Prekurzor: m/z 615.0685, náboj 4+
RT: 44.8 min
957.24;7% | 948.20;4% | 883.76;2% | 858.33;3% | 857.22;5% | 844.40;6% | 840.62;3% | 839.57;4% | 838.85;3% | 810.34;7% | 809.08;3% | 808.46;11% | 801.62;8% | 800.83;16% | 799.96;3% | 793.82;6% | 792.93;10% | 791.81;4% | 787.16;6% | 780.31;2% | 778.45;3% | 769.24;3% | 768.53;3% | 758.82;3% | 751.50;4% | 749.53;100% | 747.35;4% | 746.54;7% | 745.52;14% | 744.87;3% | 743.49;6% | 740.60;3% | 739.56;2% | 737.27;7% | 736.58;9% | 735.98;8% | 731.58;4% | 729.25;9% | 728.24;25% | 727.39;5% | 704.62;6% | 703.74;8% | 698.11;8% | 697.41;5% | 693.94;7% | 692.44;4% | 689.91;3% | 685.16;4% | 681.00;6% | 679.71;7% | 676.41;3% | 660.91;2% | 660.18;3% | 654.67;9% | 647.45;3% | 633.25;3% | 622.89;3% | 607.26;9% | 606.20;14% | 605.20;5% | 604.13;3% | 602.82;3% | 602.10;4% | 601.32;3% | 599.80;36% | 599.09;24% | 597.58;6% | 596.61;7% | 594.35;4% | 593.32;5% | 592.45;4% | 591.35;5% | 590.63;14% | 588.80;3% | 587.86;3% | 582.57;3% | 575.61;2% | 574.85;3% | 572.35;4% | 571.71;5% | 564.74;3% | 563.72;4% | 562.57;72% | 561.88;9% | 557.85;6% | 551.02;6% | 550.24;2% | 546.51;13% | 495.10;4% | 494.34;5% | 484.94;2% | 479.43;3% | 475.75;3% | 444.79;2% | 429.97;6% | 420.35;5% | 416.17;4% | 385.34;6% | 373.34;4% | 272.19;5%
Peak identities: y5 at 692.44, y16^3 at 703.74, b12^2 or b6 at 745.52, y17^3 at 749.53, y12^2 or b13-H2O^2 at 800.83, y6 at 839.57
Leading candidate: VLHEEHIELLM[+15.9949]EEFEFLKR, 0.99
Modified residues: oxidation on M11 | Formula: C112H173N27O33S | Error: +1.6 ppm | Share of listed intensity explained: 19% | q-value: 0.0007 | Measured neutral mass: 2456.245 Da | Stretches of unproven order: V1-L2, E4-E13, E15-R19

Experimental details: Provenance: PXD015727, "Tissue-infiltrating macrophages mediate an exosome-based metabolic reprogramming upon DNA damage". Taxonomy: Mus musculus. Serum-free BMDM media (24 h) concentrated with Amicon filters, 10% SDS-PAGE, lane cut into 16 slices, in-gel trypsin digestion; nLC-ESI-MS/MS on LTQ-Orbitrap XL with Easy nLC, C18 Reprosil column, water-acetonitrile gradient. Sample conditions: run type: fraction series; material: bone marrow-derived macrophage conditioned medium; medium: serum-free medium; time: 24 hours culture; extract: SDS-PAGE gel slices, in-gel trypsin digest. Digestion enzyme: trypsin. The fragment scans are low resolution (about ±0.5 m/z).